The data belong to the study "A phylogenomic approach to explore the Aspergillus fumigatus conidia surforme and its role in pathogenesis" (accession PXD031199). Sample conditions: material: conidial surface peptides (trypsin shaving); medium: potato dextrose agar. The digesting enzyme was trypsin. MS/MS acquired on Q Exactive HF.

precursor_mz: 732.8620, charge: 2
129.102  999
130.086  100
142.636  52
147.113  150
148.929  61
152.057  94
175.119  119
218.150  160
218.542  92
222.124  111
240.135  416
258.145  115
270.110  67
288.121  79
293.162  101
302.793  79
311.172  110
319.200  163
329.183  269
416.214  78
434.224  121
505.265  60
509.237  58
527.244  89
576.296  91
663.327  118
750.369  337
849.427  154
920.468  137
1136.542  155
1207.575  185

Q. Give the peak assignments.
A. y_1 at 147.113 | y_2 at 218.150 | y_3 at 319.200 | y_4 at 434.224 | y_5 at 505.265 | y_6 at 576.296 | y_7 at 663.327 | y_8 at 750.369 | y_9 at 849.427 | y_10 at 920.468 | y_12 at 1136.542 | y_13 at 1207.575 | b_2 at 258.145 | b_3 at 329.183 | b_4 at 416.214 | y_1-18 at 129.102 | y_1-17 at 130.086 | b_2-18 at 240.135 | b_3-18 at 311.172 | b_5-18 at 527.244 | internal-ASE-18 at 270.110 | internal-ASE at 288.121

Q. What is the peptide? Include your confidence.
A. EKASEAVSSAADTAK
Confidence in the match: 99%

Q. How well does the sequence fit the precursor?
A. The calculated value is m/z 732.8625, and the resulting error is -0.6 ppm.

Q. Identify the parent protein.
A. Calnexin homolog (AFUA_4G12850, Q6Q487, Aspergillus fumigatus), residues 536 to 550 (shared; other genes: 5).

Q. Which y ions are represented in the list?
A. y1, y2, y3, y4, y5, y6, y7, y8, y9, y10, y12 and y13.